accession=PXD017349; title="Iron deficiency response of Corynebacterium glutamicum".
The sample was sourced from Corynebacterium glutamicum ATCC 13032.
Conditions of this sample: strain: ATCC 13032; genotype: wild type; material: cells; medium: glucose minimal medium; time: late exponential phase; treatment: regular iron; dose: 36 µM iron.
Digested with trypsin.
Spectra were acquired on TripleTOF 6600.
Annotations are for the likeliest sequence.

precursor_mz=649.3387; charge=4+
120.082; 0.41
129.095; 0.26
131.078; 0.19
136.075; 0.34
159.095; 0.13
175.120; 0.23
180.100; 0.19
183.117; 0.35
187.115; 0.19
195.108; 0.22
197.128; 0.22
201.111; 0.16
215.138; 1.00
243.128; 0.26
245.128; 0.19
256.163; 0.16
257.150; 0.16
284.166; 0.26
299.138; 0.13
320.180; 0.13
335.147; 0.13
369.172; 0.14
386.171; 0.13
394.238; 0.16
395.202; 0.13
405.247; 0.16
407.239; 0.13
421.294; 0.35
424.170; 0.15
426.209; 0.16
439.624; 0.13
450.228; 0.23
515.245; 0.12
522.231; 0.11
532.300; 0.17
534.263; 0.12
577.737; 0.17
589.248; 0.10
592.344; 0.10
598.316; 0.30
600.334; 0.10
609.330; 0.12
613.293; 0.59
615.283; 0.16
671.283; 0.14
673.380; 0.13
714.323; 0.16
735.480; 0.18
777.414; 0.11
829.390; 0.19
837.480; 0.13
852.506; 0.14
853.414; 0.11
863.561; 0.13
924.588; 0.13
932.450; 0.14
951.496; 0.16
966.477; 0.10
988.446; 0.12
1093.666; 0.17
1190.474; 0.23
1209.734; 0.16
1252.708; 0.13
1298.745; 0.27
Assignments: [(136.075, "immonium Y"), (175.120, "y1"), (215.138, "a2"), (245.128, "y2-17"), (450.228, "y4"), (613.293, "y5")]
Top candidate: EIISTLVGVRPLVDDGTDTYTSSR
Chance of being right: 0.60
Alternative assignments: other (confidence 0.40)
Observed mass: 2593.326 Da